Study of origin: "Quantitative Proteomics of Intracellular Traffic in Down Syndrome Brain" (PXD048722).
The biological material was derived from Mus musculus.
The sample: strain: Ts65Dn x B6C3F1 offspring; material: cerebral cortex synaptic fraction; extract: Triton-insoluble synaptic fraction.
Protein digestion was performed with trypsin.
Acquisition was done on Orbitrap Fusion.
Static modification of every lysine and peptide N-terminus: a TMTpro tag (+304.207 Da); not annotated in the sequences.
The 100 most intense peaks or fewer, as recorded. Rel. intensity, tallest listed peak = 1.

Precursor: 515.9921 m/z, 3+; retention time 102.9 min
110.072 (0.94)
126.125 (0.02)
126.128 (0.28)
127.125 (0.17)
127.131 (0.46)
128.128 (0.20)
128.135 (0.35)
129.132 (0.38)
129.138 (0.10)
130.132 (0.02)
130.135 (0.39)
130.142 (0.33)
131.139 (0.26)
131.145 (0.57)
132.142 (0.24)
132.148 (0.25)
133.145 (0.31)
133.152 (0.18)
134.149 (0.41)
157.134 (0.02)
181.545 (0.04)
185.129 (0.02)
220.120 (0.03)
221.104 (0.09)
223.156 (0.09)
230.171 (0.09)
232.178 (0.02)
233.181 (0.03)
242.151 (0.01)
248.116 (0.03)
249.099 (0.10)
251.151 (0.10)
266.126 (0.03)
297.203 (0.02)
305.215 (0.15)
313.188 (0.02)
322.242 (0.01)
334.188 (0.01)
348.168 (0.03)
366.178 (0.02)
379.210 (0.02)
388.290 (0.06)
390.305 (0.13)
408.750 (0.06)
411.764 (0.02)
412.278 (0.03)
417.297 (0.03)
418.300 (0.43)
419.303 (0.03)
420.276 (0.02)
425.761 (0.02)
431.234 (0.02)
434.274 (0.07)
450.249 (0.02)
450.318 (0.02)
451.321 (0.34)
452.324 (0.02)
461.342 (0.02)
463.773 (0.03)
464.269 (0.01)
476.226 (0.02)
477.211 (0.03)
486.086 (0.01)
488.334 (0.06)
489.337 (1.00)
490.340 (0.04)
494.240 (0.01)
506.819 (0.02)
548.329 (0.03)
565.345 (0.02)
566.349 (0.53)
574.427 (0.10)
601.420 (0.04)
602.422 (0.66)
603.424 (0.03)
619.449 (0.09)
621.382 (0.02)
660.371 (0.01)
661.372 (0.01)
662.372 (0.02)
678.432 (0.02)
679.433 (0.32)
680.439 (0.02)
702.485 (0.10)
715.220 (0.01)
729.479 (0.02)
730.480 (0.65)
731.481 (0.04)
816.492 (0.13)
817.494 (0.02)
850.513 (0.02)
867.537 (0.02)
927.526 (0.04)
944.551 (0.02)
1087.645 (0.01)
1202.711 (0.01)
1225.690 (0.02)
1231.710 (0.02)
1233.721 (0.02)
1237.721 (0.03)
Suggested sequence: IAIQHLDK [firm, 99%]
Elemental formula: C58[13C]14H122N14[15N]4O18
Theoretical neutral mass: 1544.9536 Da
Species: Mus musculus
Matched peaks:
489.337  b2
110.072  immonium H
602.422  b3
730.480  b4
131.145  tag reporter
566.349  y2
127.131  tag reporter
418.300  b1
134.149  tag reporter
130.135  tag reporter
129.132  tag reporter
128.135  tag reporter
451.321  y1
130.142  tag reporter
679.433  y3
133.145  tag reporter
126.128  tag reporter
131.139  tag reporter
132.148  tag reporter
132.142  tag reporter
128.128  tag reporter
133.152  tag reporter
127.125  tag reporter
305.215  whole tag
390.305  a1
816.492  y4
129.138  tag reporter
702.485  a4
574.427  a3
251.151  internal-HL
223.156  internal-HL-CO
434.274  b5++
408.750  y4++
731.481  b4 iso1
490.340  b2 iso1
927.526  y5-NH3
419.303  b1 iso1
603.424  b3 iso1
548.329  b7++
463.773  y5-H2O++
266.126  internal-QH
680.439  y3 iso1
450.249  internal-AIQH
379.210  internal-IQH
157.134  internal-AI-CO
366.178  internal-HLD
452.324  y1 iso1
461.342  a2
867.537  b5
313.188  internal-AIQ
130.132  tag reporter
850.513  b5-NH3
126.125  tag reporter
817.494  y4 iso1
185.129  internal-AI
425.761  b5-NH3++
944.551  y5
242.151  internal-IQ
464.269  y5-NH3++
494.240  internal-QHLD